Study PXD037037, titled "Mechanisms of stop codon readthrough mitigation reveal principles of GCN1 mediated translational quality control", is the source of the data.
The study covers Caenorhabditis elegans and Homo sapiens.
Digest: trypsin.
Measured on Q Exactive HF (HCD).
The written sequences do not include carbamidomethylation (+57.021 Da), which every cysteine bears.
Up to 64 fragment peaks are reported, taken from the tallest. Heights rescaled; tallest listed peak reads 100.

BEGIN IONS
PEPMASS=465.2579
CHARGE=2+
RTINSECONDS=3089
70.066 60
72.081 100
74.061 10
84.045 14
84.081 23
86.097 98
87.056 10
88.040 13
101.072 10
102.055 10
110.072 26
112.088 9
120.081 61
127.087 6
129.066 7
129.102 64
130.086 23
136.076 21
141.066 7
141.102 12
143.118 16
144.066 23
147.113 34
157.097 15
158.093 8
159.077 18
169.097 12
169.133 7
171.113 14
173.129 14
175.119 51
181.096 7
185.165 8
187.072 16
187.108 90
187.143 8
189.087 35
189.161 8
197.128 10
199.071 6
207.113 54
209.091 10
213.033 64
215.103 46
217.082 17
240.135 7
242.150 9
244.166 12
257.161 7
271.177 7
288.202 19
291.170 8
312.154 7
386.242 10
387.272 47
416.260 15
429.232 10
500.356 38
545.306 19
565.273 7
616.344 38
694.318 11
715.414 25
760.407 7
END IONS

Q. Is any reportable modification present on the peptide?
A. None.

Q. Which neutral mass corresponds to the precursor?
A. Taking the proton mass 1.00728 off the m/z and then multiplying by 2 gives 928.501 Da.

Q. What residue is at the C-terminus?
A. Arginine, i.e. R.

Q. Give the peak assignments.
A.
ion	m/z
immonium V	72.081
immonium E-18	84.045
a1	88.040
immonium E	102.055
immonium R-17	112.088
y1-17	158.093
y1	175.119
a2	187.108
b2	215.103
internal-AAV	242.150
y2-17	257.161
y4	416.260
y5	545.306
y6	616.344
y7	715.414

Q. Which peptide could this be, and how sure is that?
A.
- DVVAEAAVR, probability 99%

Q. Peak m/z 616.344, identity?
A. m/z 616.344 is identified as y6, representing the last 6 residues (AEAAVR), charge 1+.

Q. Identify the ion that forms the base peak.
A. Peak m/z 72.081 -> immonium V: the immonium ion of valine.

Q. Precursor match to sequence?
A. Compared with the calculated m/z (465.2562), the error amounts to +3.7 ppm.